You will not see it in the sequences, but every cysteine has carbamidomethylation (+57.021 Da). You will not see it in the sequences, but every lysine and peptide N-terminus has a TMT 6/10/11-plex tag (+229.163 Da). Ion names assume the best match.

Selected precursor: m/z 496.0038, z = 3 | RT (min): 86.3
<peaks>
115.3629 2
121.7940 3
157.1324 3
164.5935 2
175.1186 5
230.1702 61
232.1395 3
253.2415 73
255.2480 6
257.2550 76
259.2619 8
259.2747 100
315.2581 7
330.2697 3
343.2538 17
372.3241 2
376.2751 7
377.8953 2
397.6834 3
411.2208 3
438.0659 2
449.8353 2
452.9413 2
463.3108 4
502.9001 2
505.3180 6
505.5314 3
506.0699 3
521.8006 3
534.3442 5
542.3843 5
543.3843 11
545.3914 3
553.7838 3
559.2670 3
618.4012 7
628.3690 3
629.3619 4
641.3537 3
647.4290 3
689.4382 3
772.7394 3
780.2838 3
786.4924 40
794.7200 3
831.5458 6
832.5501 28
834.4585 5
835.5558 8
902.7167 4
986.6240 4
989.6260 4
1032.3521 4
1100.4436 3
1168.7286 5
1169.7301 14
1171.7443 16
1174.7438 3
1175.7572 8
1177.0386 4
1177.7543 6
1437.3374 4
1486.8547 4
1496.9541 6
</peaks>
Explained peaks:
whole tag	230.1702
a(1)	315.2581
b(1)	343.2538
y(1)	376.2751
y(2)	505.3180
y(3)	618.4012
y(4)	689.4382
y(5)	786.4924
Sequence: LKPAIEK
ID confidence: 90%
Molecular formula: C61[13C]12H127N12[15N]3O16
Error: -0.2 ppm
Explained intensity: 23%
Bonds covered: 6 of 6
From protein: H15 domain-containing protein (MGAL_10B093804, A0A8B6DHD7)
Residues: 377-383
Protein's organism: Mytilus galloprovincialis
Precursor neutral mass: 1484.990 Da
Order not shown by the fragments: none

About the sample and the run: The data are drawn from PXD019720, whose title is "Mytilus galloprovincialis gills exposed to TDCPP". The sample material stems from Mytilus galloprovincialis. Sample conditions: run type: fraction series; material: gills; mixed conditions: control, solvent control (acetone) and TDCPP 10 µg/L at 7 and 28 days; extract: high pH reversed-phase peptide fraction; fraction: fraction 7. The proteins underwent trypsin digestion. Run on LTQ Orbitrap Elite.